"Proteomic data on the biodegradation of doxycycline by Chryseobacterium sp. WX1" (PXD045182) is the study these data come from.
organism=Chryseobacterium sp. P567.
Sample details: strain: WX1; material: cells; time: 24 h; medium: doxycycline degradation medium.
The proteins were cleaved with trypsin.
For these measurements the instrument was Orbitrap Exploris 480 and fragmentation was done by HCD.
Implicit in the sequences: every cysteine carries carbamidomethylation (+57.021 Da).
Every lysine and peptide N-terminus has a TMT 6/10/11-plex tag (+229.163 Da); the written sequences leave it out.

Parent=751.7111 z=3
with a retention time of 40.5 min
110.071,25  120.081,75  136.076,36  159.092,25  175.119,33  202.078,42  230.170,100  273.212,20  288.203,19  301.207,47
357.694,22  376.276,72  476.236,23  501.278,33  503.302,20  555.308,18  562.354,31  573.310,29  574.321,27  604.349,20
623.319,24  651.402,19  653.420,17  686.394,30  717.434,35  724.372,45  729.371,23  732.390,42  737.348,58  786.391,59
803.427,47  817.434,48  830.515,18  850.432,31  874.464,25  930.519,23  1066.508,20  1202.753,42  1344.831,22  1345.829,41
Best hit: MDFNLSEEQLMIQQAAR
Confidence in the match: 0.99
PTMs: only the fixed ones
Bond coverage: 9 of 16
Order not fixed by the main ion series: M1-D2, F3-N4, S6-E7, E8-Q9, Q13-A16
Peak labels:
110.071,25 [n/a]  120.081,75 [imm. F]  136.076,36 [n/a]  159.092,25 [n/a]  175.119,33 [y1]  202.078,42 [n/a]  230.170,100 [whole tag]  273.212,20 [n/a]  288.203,19 [n/a]  301.207,47 [n/a]
357.694,22 [n/a]  376.276,72 [n/a]  476.236,23 [b2]  501.278,33 [n/a]  503.302,20 [n/a]  555.308,18 [n/a]  562.354,31 [n/a]  573.310,29 [y5]  574.321,27 [n/a]  604.349,20 [n/a]
623.319,24 [n/a]  651.402,19 [n/a]  653.420,17 [n/a]  686.394,30 [y6]  717.434,35 [n/a]  724.372,45 [n/a]  729.371,23 [n/a]  732.390,42 [n/a]  737.348,58 [b4]  786.391,59 [n/a]
803.427,47 [n/a]  817.434,48 [y7]  830.515,18 [n/a]  850.432,31 [b5]  874.464,25 [n/a]  930.519,23 [y8]  1066.508,20 [b7]  1202.753,42 [n/a]  1344.831,22 [n/a]  1345.829,41 [n/a]